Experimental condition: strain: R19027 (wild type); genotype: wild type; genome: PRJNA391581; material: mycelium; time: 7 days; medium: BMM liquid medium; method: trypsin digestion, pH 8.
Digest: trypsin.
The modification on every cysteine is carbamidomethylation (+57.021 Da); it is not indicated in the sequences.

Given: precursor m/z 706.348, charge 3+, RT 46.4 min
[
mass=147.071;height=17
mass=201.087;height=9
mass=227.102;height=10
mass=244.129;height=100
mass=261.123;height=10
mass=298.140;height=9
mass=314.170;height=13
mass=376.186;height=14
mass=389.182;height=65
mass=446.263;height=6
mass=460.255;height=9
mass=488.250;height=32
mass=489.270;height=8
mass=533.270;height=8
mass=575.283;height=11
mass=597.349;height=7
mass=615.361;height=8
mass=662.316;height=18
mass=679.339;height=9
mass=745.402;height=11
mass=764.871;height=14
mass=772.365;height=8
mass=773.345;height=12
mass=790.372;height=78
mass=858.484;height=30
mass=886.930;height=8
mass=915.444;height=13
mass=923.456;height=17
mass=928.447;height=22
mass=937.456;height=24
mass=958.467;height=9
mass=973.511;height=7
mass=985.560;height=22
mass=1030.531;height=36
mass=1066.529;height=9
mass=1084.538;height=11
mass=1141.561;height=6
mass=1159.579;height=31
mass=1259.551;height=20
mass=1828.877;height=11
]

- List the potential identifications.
  - KGFEAEQPAEGDIRPFTPQ [confident, 99%]

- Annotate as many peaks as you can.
  - int. EA, 201.087
- y(2)-NH3, 227.102
- y(2), 244.129
- int. PAE, 298.140
- b(5), 533.270
- b(6), 662.316
- y(6), 745.402
- b(14)²⁺, 764.871
- b(7)-H2O, 772.365
- b(7)-NH3, 773.345
- b(7), 790.372
- y(7), 858.484
- b(16)²⁺, 886.930
- b(17)-H2O²⁺, 928.447
- b(17)²⁺, 937.456
- b(9), 958.467
- y(8), 973.511
- y(9), 1030.531
- y(10)-H2O, 1141.561
- y(10), 1159.579
- b(12), 1259.551

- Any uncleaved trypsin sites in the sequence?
  Uncut after K1; total 1.